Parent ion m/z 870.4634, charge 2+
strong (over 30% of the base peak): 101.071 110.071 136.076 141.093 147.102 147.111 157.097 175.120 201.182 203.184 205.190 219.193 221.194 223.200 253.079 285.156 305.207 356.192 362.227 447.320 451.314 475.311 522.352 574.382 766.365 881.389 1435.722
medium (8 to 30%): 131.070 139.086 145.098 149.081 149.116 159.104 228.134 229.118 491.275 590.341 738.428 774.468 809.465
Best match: [iTRAQ8plex]-GIVWVN[Deamidated]NFC[Carbamidomethyl]LGR (0.95)
Modified residues: an iTRAQ 8-plex tag on the N-terminus, deamidation on N6 and carbamidomethylation on C9; Calculated mass: 1738.9132 Da; Share of listed intensity explained: 22%; Bond coverage: 6 of 11; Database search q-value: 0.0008; Taxon: Penaeus vannamei; Residues the ladder does not order: W4-V5, N7-G11
Peak assignments: y1 +R = 175.12 | y6 = 766.37 | y7 +N[Deamidated] = 881.39 | b1 +[iTRAQ8plex]-G = 362.23 | b2 +I = 475.31 | b3 +V = 574.38 | a2 = 447.32

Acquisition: Species: Penaeus vannamei. Experimental condition: material: hepatopancreas; treatment: white spot syndrome virus infection; time: 12 h post infection. Proteolysis was carried out with trypsin. The peptides were measured on Q Exactive HF.